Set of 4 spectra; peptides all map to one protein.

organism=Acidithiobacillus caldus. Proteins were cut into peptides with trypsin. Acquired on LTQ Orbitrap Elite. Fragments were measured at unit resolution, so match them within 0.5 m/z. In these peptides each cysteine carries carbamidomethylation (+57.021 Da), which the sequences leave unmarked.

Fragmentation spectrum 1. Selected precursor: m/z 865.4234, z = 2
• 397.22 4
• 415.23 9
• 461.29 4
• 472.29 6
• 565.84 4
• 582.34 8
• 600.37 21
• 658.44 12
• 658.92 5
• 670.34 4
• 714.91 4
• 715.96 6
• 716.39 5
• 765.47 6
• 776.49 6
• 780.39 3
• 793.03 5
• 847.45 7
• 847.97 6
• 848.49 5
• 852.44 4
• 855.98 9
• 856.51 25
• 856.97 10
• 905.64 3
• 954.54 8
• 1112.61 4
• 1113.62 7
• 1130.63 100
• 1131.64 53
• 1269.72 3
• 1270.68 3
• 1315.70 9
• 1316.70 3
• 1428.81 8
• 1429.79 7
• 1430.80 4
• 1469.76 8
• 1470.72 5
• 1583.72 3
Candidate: LGEDGKPGAEWETVNK
Est. probability: 0.99
Peak annotations:
• 397.22 4 <b4-18>
• 415.23 9 <b4>
• 461.29 4 <y4>
• 472.29 6 <b5>
• 565.84 4 <y10^2+>
• 582.34 8 <b6-18>
• 600.37 21 <b6>
• 658.44 12 <y12^2+>
• 658.92 5 <unassigned>
• 670.34 4 <unassigned>
• 714.91 4 <unassigned>
• 715.96 6 <y13^2+>
• 716.39 5 <unassigned>
• 765.47 6 <unassigned>
• 776.49 6 <y6>
• 780.39 3 <y14^2+>
• 793.03 5 <unassigned>
• 847.45 7 <unassigned>
• 847.97 6 <unassigned>
• 848.49 5 <unassigned>
• 852.44 4 <unassigned>
• 855.98 9 <unassigned>
• 856.51 25 <precursor-18^2+>
• 856.97 10 <unassigned>
• 905.64 3 <y7>
• 954.54 8 <b10>
• 1112.61 4 <unassigned>
• 1113.62 7 <y10-17>
• 1130.63 100 <y10>
• 1131.64 53 <y10 M+1>
• 1269.72 3 <b12>
• 1270.68 3 <unassigned>
• 1315.70 9 <y12>
• 1316.70 3 <y12 M+1>
• 1428.81 8 <unassigned>
• 1429.79 7 <unassigned>
• 1430.80 4 <unassigned>
• 1469.76 8 <b14>
• 1470.72 5 <b14 M+1>
• 1583.72 3 <b15>

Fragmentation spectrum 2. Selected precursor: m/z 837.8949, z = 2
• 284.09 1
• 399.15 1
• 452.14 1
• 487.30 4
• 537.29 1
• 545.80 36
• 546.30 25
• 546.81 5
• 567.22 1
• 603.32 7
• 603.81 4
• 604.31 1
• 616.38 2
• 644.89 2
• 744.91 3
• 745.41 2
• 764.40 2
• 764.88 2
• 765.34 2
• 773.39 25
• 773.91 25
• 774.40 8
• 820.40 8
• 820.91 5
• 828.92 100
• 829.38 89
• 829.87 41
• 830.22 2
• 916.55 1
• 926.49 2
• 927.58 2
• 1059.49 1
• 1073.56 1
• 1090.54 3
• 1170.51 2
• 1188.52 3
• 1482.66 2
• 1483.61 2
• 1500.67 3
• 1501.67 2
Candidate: EGPGEDFGNREQIAR
Est. probability: 0.99
Peak annotations:
• 284.09 1 <b3>
• 399.15 1 <unassigned>
• 452.14 1 <b5-18>
• 487.30 4 <y4>
• 537.29 1 <unassigned>
• 545.80 36 <y9^2+>
• 546.30 25 <unassigned>
• 546.81 5 <unassigned>
• 567.22 1 <b6-18>
• 603.32 7 <y10^2+>
• 603.81 4 <unassigned>
• 604.31 1 <unassigned>
• 616.38 2 <y5>
• 644.89 2 <unassigned>
• 744.91 3 <y13^2+>
• 745.41 2 <unassigned>
• 764.40 2 <unassigned>
• 764.88 2 <unassigned>
• 765.34 2 <unassigned>
• 773.39 25 <y14^2+>
• 773.91 25 <unassigned>
• 774.40 8 <unassigned>
• 820.40 8 <unassigned>
• 820.91 5 <unassigned>
• 828.92 100 <precursor-18^2+>
• 829.38 89 <unassigned>
• 829.87 41 <unassigned>
• 830.22 2 <unassigned>
• 916.55 1 <unassigned>
• 926.49 2 <y8-17>
• 927.58 2 <unassigned>
• 1059.49 1 <b10>
• 1073.56 1 <unassigned>
• 1090.54 3 <y9>
• 1170.51 2 <b11-18>
• 1188.52 3 <b11>
• 1482.66 2 <b14-18>
• 1483.61 2 <unassigned>
• 1500.67 3 <b14>
• 1501.67 2 <b14 M+1>

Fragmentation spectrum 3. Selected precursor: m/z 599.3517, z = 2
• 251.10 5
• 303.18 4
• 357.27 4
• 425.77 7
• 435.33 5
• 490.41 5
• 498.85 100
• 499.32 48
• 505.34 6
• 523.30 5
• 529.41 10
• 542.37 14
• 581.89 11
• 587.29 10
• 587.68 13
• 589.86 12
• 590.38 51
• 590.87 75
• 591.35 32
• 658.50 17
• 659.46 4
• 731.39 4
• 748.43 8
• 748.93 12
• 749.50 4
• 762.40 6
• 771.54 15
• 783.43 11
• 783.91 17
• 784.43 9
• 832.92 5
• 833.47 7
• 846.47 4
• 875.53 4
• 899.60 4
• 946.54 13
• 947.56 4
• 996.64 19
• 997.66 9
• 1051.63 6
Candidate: NSPQLELLRK
Est. probability: 0.99
Peak annotations:
• 251.10 5 <unassigned>
• 303.18 4 <y2>
• 357.27 4 <unassigned>
• 425.77 7 <unassigned>
• 435.33 5 <unassigned>
• 490.41 5 <unassigned>
• 498.85 100 <y8^2+>
• 499.32 48 <unassigned>
• 505.34 6 <unassigned>
• 523.30 5 <b5-17>
• 529.41 10 <y4>
• 542.37 14 <y9^2+>
• 581.89 11 <unassigned>
• 587.29 10 <unassigned>
• 587.68 13 <unassigned>
• 589.86 12 <unassigned>
• 590.38 51 <precursor-18^2+>
• 590.87 75 <unassigned>
• 591.35 32 <unassigned>
• 658.50 17 <y5>
• 659.46 4 <y5 M+1>
• 731.39 4 <unassigned>
• 748.43 8 <unassigned>
• 748.93 12 <unassigned>
• 749.50 4 <unassigned>
• 762.40 6 <unassigned>
• 771.54 15 <y6>
• 783.43 11 <unassigned>
• 783.91 17 <unassigned>
• 784.43 9 <unassigned>
• 832.92 5 <unassigned>
• 833.47 7 <unassigned>
• 846.47 4 <unassigned>
• 875.53 4 <unassigned>
• 899.60 4 <y7>
• 946.54 13 <unassigned>
• 947.56 4 <unassigned>
• 996.64 19 <y8>
• 997.66 9 <y8 M+1>
• 1051.63 6 <b9>

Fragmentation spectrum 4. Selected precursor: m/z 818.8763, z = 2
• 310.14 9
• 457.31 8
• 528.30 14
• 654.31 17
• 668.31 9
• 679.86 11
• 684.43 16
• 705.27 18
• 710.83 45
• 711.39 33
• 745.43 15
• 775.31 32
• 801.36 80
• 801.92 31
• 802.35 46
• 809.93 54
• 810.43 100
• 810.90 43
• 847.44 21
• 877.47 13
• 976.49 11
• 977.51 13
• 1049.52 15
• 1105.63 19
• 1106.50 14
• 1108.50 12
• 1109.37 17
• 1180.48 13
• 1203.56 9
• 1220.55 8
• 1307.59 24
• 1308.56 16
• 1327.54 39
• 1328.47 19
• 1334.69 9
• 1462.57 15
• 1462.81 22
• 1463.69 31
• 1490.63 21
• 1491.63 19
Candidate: SEISDEEYRAFYK
Est. probability: 0.99
Peak annotations:
• 310.14 9 <y2>
• 457.31 8 <y3>
• 528.30 14 <y4>
• 654.31 17 <y10^2+>
• 668.31 9 <unassigned>
• 679.86 11 <unassigned>
• 684.43 16 <y5>
• 705.27 18 <unassigned>
• 710.83 45 <y11^2+>
• 711.39 33 <unassigned>
• 745.43 15 <unassigned>
• 775.31 32 <y12^2+>
• 801.36 80 <unassigned>
• 801.92 31 <unassigned>
• 802.35 46 <unassigned>
• 809.93 54 <precursor-18^2+>
• 810.43 100 <unassigned>
• 810.90 43 <unassigned>
• 847.44 21 <y6>
• 877.47 13 <unassigned>
• 976.49 11 <y7>
• 977.51 13 <unassigned>
• 1049.52 15 <unassigned>
• 1105.63 19 <y8>
• 1106.50 14 <y8 M+1>
• 1108.50 12 <unassigned>
• 1109.37 17 <b9>
• 1180.48 13 <b10>
• 1203.56 9 <y9-17>
• 1220.55 8 <y9>
• 1307.59 24 <y10>
• 1308.56 16 <y10 M+1>
• 1327.54 39 <b11>
• 1328.47 19 <b11 M+1>
• 1334.69 9 <unassigned>
• 1462.57 15 <unassigned>
• 1462.81 22 <unassigned>
• 1463.69 31 <unassigned>
• 1490.63 21 <b12>
• 1491.63 19 <b12 M+1>

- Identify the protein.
  Chaperone protein HtpG (htpG, A0A1E7YLV1).

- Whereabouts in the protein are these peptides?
  LGEDGKPGAEWETVNK (214-229), SEISDEEYRAFYK (239-251), EGPGEDFGNREQIAR (384-398), NSPQLELLRK (443-452).

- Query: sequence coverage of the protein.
  The protein has 628 residues and they cover 54 of them (9%).